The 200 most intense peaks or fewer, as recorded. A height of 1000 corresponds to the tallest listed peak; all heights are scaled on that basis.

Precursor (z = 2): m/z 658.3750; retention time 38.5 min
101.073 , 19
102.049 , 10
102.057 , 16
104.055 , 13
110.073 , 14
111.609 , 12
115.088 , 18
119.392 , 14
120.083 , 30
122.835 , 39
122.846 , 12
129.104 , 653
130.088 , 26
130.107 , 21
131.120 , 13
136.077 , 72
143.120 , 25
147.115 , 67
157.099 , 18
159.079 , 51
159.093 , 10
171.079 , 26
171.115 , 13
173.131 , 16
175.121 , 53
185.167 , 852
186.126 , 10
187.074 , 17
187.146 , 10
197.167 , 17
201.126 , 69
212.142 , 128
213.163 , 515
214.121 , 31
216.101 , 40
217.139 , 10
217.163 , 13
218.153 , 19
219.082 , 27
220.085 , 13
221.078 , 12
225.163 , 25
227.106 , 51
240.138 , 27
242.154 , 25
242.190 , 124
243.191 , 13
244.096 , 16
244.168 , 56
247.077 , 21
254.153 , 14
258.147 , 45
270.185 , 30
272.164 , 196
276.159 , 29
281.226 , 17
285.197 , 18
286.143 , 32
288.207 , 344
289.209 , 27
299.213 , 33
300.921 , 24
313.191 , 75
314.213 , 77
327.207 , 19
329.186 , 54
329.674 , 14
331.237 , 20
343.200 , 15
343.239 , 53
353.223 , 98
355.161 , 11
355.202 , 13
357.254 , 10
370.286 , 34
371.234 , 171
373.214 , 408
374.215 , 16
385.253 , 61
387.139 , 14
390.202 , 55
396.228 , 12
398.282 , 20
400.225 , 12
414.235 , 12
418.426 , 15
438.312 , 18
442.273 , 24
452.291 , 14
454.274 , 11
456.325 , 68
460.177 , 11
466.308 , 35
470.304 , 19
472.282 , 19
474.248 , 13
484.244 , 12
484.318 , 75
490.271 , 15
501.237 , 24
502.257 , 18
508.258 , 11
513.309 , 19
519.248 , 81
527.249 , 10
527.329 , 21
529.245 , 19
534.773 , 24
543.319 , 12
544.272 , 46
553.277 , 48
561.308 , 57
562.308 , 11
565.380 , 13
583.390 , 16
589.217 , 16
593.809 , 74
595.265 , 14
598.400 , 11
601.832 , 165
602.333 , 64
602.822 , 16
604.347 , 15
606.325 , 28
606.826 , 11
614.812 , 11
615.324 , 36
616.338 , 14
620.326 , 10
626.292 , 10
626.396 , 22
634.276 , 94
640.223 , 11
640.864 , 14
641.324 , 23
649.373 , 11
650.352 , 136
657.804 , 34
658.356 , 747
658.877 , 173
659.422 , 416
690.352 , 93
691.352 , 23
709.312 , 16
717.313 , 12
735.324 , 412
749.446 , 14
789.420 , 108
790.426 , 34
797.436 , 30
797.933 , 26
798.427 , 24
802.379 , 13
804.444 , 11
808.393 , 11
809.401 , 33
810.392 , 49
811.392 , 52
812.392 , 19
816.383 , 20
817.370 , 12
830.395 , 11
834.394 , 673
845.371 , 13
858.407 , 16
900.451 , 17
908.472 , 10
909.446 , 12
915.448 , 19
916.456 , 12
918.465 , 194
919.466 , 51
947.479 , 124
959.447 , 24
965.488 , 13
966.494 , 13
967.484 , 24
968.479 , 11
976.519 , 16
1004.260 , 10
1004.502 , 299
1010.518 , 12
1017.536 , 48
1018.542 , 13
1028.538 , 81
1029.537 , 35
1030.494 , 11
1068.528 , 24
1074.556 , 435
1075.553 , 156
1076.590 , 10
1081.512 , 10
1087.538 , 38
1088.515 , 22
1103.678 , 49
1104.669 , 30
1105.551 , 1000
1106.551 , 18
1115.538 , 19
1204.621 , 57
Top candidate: LKGVEVEASDLR (near certain)
Modifications: none; Chemical formula: C56H98N16O20; Calculated monoisotopic mass: 1314.7143 Da; Bond coverage: 10 of 11; Order not fixed by the main ion series: S9-D10
Annotated peaks: 175.12 y1, 288.21 y2, 490.27 y4, 561.31 y5, 690.35 y6, 789.42 y7, 918.47 y8, 1017.54 y9, 1074.56 y10, 601.83 y11^2, 242.19 b2, 299.21 b3, 398.28 b4, 527.33 b5, 626.40 b6, 1028.54 b10, 900.45 y8-H2O, 225.16 b2-NH3, 370.29 a4, 598.40 a6, 649.37 prec-H2O^2, 102.06 imm(E), 243.19 b2 isotope, 289.21 y2 isotope, 562.31 y5 isotope, 602.33 y11^2 isotope, 691.35 y6 isotope, 790.43 y7 isotope, 919.47 y8 isotope, 1018.54 y9 isotope, 1029.54 b10 isotope, 1075.55 y10 isotope
Looks chimeric with: IVTGIVTDENEK [z=2] - 147.12 y1, 213.16 b2, 276.16 y2, 314.21 b3, 371.23 b4, 390.20 y3, 484.32 b5, 519.25 y4, 583.39 b6, 634.28 y5, 735.32 y6, 834.39 y7, 947.48 y8, 1004.50 y9, 1105.55 y10, 1204.62 y11

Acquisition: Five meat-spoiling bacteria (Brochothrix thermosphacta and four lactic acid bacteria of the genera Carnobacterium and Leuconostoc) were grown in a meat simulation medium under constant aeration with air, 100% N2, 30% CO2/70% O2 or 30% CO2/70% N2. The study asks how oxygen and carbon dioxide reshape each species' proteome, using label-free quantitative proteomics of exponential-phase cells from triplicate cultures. Sample conditions: material: bacterial cells; medium: meat simulation medium; time: exponential growth phase. Peptides were produced with trypsin as the protease. Precursors were fragmented using HCD; instrument: Q Exactive HF-X.